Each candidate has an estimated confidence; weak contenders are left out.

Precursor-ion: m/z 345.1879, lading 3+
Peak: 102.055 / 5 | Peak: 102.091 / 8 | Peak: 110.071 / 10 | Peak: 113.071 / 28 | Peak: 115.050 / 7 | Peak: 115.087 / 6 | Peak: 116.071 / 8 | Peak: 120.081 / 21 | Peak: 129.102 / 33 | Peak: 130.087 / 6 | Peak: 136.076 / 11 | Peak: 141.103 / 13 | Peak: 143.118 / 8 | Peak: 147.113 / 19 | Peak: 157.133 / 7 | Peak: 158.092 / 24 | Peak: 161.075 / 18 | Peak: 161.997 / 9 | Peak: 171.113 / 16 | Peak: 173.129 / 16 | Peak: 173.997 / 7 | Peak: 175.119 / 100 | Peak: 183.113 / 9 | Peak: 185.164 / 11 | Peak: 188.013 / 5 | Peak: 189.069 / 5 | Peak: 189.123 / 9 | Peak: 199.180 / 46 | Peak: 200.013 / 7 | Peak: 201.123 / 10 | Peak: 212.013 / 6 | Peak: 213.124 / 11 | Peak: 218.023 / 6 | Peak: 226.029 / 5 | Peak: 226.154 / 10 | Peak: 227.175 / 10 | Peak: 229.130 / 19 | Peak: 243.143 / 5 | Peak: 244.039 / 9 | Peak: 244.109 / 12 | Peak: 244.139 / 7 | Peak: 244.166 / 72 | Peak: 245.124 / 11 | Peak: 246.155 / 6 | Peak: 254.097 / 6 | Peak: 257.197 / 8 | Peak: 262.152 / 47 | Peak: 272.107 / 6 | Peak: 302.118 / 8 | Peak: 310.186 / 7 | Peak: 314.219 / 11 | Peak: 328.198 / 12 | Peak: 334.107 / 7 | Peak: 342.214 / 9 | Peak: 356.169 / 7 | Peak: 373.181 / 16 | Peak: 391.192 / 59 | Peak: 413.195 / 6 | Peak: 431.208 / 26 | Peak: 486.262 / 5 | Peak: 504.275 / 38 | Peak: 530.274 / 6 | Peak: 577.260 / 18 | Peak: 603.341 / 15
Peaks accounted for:
102.055 → immonium E
158.092 → y1-NH3
161.075 → a2
175.119 → y1
189.069 → b2
244.139 → y2-H2O
245.124 → y2-NH3
262.152 → y2
373.181 → y3-H2O
391.192 → y3
413.195 → b3-H2O
431.208 → b3
486.262 → y4-H2O
504.275 → y4
530.274 → b4
603.341 → y5
Peptide: GMK[GG]VIESR
Reliability: 99%
Mods: a diglycine remnant of ubiquitin on K3
Calculated mass: 1032.5386 Da
Precursor mass error: +3.1 ppm
Intensity explained: 39%
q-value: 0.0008
From protein: Tropomyosin alpha-1 chain (Tpm1, P58771)
Taxon: Mus musculus
Order not fixed by the main ion series: G1-M2

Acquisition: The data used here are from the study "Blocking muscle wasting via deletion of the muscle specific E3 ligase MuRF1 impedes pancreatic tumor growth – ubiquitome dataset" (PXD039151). The biological material was derived from Mus musculus. The sample: material: tibialis anterior muscle (pooled); extract: diGly (K-ε-GG) ubiquitin remnant peptide enrichment. Proteolysis: trypsin. Instrument: Orbitrap Fusion Lumos; fragmentation: HCD.